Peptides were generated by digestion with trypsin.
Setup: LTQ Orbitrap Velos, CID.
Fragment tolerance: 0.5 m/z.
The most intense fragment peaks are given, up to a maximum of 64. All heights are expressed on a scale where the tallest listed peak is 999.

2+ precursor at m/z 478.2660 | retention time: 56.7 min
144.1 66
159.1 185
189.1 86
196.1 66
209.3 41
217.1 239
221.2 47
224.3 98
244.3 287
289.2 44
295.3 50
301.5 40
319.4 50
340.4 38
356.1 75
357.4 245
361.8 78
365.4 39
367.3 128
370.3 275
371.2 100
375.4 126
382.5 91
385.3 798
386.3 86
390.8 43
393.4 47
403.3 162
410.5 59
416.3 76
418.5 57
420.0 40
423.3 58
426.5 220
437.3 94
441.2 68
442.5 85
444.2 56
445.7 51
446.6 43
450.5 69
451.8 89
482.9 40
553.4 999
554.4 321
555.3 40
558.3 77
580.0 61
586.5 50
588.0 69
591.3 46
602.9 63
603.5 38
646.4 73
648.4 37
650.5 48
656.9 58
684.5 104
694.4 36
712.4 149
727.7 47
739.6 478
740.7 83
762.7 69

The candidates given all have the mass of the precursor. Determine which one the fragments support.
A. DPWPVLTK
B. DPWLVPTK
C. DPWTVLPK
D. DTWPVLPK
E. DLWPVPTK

D (DTWPVLPK). Matched b and y ions by option: 0 for A, 1 for B, 3 for C, 8 for D and 2 for E.

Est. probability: 0.85
Fragment annotation: immonium W = 159.1, a2 = 189.1, b2 = 217.1, y2 = 244.3, y3-NH3 = 340.4, y3 = 357.4, y6 2+ = 370.3, a3 = 375.4, b3-H2O = 385.3, b3-H2O iso1 = 386.3, b3 = 403.3, y5 = 553.4, y5 iso1 = 554.4, b6-H2O = 694.4, b6 = 712.4, y6 = 739.6, y6 iso1 = 740.7